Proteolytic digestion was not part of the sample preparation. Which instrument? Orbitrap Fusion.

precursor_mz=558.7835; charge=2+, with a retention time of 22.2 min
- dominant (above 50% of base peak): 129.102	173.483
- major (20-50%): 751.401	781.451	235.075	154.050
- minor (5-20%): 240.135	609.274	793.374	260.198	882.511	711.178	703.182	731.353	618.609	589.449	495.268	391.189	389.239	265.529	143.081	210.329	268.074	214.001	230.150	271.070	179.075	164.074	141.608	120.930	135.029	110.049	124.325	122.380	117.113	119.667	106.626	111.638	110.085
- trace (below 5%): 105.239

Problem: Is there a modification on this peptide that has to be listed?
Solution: Yes. What should be reported: oxidation on M2.

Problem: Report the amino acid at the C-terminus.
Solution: L/I, leucine or isoleucine.

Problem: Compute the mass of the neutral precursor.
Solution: The calculation (m/z − 1.00728) × 2 returns 1115.552 Da.

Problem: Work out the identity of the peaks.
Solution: {"260.198": "y_2 +KL", "389.239": "y_3 +E", "781.451": "y_6 +KYT", "882.511": "y_7 +T", "235.075": "b_2 +SM(ox)", "609.274": "b_5-H2O", "793.374": "b_7-CH4SO"}

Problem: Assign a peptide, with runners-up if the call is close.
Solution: SM(ox)TKYTEKL 0.98

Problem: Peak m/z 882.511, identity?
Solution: m/z 882.511 corresponds to y_7, i.e. the last 7 residues (TKYTEKL), charge 1+.

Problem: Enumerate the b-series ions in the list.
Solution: b2.

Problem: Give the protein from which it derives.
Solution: Centrosomal protein of 41 kDa (CEP41, Q9BYV8), residues 35 to 43.

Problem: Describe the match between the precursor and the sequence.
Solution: From the calculated m/z, 558.7839, an error of -0.7 ppm follows.